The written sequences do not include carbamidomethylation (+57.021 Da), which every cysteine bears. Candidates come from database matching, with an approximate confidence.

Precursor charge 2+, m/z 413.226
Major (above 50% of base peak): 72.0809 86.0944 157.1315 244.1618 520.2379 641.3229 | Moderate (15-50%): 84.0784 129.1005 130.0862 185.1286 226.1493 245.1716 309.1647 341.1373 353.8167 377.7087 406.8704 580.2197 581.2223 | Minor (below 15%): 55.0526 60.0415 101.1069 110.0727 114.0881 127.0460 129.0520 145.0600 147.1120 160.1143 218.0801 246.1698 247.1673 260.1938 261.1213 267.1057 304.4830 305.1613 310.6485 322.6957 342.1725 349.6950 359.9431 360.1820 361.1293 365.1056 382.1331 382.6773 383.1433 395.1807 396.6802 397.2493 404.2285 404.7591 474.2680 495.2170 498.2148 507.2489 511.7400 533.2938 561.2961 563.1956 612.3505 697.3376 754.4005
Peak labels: 147.1120 y1 +K; 260.1938 y2 +L; 397.2493 y3 +H; 641.3229 y5 +DE; 754.4005 y6 +L; 377.7087 y6(2+); 185.1286 b2 +AL; 129.1005 y1-18; 130.0862 y1-17; 157.1315 a2; 404.2285 precursor-18(2+); 382.1331 int DEH; 495.2170 int LDEH; 86.0944 L/I immonium; 101.1069 K immonium; 110.0727 H immonium
Best candidate: ALDEHLK, high, 95%
Chemical formula: C36H60N10O12
Theoretical neutral mass: 824.4392 Da
Explained intensity: 36%
Bond coverage: 5 of 6
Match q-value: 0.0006
Measured neutral mass: 824.437 Da

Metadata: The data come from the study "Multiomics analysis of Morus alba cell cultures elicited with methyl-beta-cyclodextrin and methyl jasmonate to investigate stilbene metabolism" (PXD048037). Species: Morus alba. Conditions of this sample: material: suspension culture cells; extract: total protein, phenol extraction, tryptic digest. The digestion used trypsin. Acquisition: CID on 6550 iFunnel Q-TOF LC/MS.